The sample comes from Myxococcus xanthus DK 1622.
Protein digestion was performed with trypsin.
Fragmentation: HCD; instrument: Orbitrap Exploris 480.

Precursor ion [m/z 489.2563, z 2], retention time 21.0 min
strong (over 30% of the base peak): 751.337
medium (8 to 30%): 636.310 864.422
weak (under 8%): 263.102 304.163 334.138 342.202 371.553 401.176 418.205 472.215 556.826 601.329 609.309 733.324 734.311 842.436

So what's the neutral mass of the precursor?
976.498 Da. Working: subtract the proton mass 1.00728 from the m/z, then multiply by 2.

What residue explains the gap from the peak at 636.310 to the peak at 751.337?
Observed difference: 115.027. Matching residue: aspartate (D). Residue mass: 115.027.

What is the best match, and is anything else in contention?
LIDFANER [99%]

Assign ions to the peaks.
int DF at 263.10; y2 at 304.16; int DFA at 334.14; b3 at 342.20; y3-NH3 at 401.18; y3 at 418.21; y4-NH3 at 472.22; y5 at 636.31; y6-H2O at 733.32; y6-NH3 at 734.31; y6 at 751.34; y7 at 864.42

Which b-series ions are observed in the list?
b3.

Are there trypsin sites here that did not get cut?
No missed cleavages.

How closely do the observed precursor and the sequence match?
Error in ppm: +0.3 (calculated m/z 489.2562).